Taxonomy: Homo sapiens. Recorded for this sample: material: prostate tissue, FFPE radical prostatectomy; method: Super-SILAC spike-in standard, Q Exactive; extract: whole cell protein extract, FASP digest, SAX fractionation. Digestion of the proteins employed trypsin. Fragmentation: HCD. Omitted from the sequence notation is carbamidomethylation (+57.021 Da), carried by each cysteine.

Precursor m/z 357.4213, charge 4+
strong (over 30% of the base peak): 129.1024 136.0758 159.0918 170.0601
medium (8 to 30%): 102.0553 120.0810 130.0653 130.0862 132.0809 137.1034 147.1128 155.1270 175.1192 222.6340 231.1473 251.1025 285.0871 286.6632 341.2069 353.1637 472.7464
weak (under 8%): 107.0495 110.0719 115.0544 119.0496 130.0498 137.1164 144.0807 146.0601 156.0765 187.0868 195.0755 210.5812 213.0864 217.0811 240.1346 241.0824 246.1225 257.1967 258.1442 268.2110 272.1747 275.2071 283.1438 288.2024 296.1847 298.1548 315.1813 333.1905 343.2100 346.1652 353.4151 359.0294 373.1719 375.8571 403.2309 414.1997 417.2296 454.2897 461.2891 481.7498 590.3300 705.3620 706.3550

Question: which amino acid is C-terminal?
K (lysine).

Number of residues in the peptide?
Its length is 10 residues.

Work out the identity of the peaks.
y(1) = 147.1128 | y(2) = 275.2071 | y(3) = 461.2891 | y(3)++ = 231.1473 | y(4) = 590.3300 | y(5) = 705.3620 | y(6)++ = 417.2296 | y(7)++ = 481.7498 | y(8)+++ = 375.8571 | y(9)+++ = 414.1997 | y(1)-H2O = 129.1024 | y(1)-NH3 = 130.0862 | y(2)-H2O = 257.1967 | y(3)-NH3++ = 222.6340 | y(4)-H2O++ = 286.6632 | y(7)-H2O++ = 472.7464 | p-NH3++++ = 353.1637 | int EKN(deam) = 373.1719 | imm(E) = 102.0553 | imm(Y) = 136.0758 | imm(W) = 159.0918 | p-NH3++++ isotope = 353.4151

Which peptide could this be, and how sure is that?
* WDYEKN(deam)EWKK, secure, 99%

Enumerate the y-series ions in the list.
y1, y2, y3, y4, y5, y6, y7, y8 and y9.

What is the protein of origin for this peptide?
Cytochrome c oxidase subunit 4 isoform 1, mitochondrial (COX4I1, P13073), residues 160 to 169.

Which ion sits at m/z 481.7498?
For m/z 481.7498, the assignment is y(7)++: the last 7 residues (EKNEWKK), charge 2+.

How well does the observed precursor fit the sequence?
The error is -0.3 ppm, given a calculated m/z of 357.4214.